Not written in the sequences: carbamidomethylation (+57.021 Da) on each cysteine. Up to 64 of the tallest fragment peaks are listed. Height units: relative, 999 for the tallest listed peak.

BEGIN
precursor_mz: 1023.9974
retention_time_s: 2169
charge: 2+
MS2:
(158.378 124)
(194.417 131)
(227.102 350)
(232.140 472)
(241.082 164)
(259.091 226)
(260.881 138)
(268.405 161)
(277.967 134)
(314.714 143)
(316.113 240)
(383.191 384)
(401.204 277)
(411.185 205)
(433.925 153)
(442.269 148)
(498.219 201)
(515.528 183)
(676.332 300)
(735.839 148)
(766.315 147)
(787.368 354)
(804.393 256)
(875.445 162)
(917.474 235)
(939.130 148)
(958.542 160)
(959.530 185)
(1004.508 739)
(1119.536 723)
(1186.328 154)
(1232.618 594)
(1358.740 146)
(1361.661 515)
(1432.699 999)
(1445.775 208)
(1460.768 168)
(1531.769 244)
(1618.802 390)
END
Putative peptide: EEGISVAELDSIQGSGKDGR (0.99)
Mods: none
Calculated monoisotopic mass: 2045.9865 Da
Matched intensity: 63%
Cleavages seen: 13 of 19
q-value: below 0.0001
Protein match: Dihydrolipoamide acetyltransferase component of pyruvate dehydrogenase complex (Fjoh_4988, A5F9X8)
Observed mass: 2045.980 Da
Explained peaks: {"y2": 232.140, "b2-18": 241.082, "b2": 259.091, "b3": 316.113, "b4-18": 411.185, "b5-18": 498.219, "y7": 676.332, "y8-17": 787.368, "y8": 804.393, "y9": 917.474, "y10": 1004.508, "y11": 1119.536, "y12": 1232.618, "y13": 1361.661, "y14": 1432.699, "y15": 1531.769, "y16": 1618.802}

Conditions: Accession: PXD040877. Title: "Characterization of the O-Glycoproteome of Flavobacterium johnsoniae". The sample was taken from Flavobacterium johnsoniae UW101. Sample details: strain: UW101; extract: SDS-PAGE gel bands, trypsin digest. The proteins underwent trypsin digestion. Measured on Orbitrap Fusion Lumos.